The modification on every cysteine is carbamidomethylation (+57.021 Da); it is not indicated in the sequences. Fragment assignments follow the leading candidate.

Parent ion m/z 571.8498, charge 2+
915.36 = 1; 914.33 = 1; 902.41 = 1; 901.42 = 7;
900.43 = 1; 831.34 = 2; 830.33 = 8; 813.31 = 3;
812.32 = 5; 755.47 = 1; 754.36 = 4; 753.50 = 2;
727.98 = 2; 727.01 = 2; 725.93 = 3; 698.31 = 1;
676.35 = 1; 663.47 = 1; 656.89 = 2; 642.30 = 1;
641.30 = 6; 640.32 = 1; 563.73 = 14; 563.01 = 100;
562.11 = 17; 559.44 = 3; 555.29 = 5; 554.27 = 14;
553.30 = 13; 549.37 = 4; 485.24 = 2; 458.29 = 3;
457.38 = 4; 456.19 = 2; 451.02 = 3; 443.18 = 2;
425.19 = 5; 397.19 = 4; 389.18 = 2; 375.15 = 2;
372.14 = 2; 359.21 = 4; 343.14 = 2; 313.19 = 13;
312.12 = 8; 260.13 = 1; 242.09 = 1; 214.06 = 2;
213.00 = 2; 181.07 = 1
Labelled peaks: 181.07 y1, 312.12 y6-H2O(2+), 313.19 y2, 372.14 b3-NH3, 485.24 b4-NH3, 563.01 precursor-H2O(2+), 563.73 precursor-NH3(2+), 641.30 y6, 642.30 y6 isotope, 754.36 y7, 755.47 y7 isotope, 812.32 b8-H2O, 830.33 b8, 831.34 b8 isotope, 901.42 y8, 902.41 y8 isotope
Best candidate: QIFLGGVDK(+4.03)R(+6.02) 0.99
PTMs: a SILAC label on K9 and a heavy SILAC label on R10 | Theoretical neutral mass: 1141.6853 Da | Precursor error: -0.2 ppm | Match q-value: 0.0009 | Protein match: ADP/ATP translocase 2 (SLC25A5, P05141) | Order taken from the database: Q1-I2, G5-D8

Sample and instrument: This sample is of Homo sapiens origin. The sample: strain: 293T; material: cell lysate; extract: streptavidin affinity purification. Proteolysis was carried out with trypsin. Recorded on LTQ Orbitrap Velos. Fragments were measured at unit resolution, so match them within 0.5 m/z.